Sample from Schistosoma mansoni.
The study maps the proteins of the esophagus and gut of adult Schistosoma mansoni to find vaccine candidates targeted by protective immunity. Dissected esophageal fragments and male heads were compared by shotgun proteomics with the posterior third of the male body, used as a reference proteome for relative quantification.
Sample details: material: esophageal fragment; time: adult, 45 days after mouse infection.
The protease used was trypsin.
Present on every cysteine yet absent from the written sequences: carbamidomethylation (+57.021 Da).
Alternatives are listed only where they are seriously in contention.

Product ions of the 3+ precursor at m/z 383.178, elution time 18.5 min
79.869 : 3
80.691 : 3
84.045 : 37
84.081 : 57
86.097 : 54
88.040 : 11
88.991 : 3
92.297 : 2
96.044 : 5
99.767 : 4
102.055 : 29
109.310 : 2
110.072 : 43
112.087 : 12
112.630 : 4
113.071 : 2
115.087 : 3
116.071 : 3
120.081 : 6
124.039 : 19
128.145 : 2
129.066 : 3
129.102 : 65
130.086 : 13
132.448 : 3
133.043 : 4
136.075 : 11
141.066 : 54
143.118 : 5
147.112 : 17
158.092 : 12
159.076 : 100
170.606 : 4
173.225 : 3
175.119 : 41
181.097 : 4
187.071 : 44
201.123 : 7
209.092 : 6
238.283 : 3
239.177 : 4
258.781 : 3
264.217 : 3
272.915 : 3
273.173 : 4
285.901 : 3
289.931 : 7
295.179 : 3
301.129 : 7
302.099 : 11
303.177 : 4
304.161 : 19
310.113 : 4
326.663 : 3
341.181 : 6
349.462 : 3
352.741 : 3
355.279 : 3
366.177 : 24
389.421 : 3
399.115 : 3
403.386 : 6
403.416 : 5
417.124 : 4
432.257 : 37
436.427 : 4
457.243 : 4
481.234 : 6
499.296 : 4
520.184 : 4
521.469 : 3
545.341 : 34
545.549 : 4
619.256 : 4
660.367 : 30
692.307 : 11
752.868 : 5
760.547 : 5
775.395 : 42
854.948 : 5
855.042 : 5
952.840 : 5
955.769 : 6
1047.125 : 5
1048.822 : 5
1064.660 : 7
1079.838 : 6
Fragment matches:
175.119,y1 +R
304.161,y2 +E
432.257,y3 +K
545.341,y4 +L
273.173,y4²⁺
660.367,y5 +D
775.395,y6 +D
481.234,y8²⁺ +DA
187.071,b2 +GE
302.099,b3 +D
158.092,y1-NH3
159.076,a2
417.124,int(DADD)
84.045,immonium E-H2O
84.081,immonium K-NH3
86.097,immonium L/I
88.040,immonium D
102.055,immonium E
112.087,immonium R-NH3
Candidates:
- GEDADDLKER (prob. 0.99)
Modifications: none
Molecular formula: C45H74N14O21
Calculated monoisotopic mass: 1146.5153 Da
Explained intensity: 54%
Bond coverage: 8 of 9
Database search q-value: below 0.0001
Organism: Schistosoma mansoni